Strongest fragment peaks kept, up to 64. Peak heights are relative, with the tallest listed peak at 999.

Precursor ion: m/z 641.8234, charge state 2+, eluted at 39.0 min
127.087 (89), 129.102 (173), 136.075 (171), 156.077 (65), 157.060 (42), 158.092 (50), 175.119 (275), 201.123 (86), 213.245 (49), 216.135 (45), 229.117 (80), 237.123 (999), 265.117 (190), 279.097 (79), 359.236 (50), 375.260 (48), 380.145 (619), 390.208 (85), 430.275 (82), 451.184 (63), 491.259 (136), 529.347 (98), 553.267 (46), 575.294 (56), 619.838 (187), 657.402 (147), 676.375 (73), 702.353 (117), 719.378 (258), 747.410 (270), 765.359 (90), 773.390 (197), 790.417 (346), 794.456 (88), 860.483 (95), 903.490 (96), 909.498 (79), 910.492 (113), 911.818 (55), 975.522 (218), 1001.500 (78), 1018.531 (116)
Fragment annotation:
175.119: y1
390.208: y4
491.259: y5
719.378: y7
790.417: y8
903.490: y9
1018.531: y10
265.117: b2
380.145: b3
158.092: y1-NH3
702.353: y7-NH3
773.390: y8-NH3
1001.500: y10-NH3
237.123: a2
201.123: internal-DI-CO
229.117: internal-DI
279.097: internal-YD
136.075: imm(Y)
Peptide: TYDIAGK[Carbamyl]TGGTR
Estimated confidence: 0.85
Molecular formula: C53H87N17O20
Backbone bonds with an ion: 7 of 11
Protein match: PH domain-containing protein (PTSG_00439, F2TWH3)
Residues: 604-615
Organism: Salpingoeca rosetta
Neutral mass: 1281.632 Da
Order not fixed by the main ion series: T1-Y2, G6-K7, G9-T11

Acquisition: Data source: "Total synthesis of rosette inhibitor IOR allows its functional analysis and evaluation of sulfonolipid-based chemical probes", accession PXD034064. Proteins were subjected to digestion with trypsin.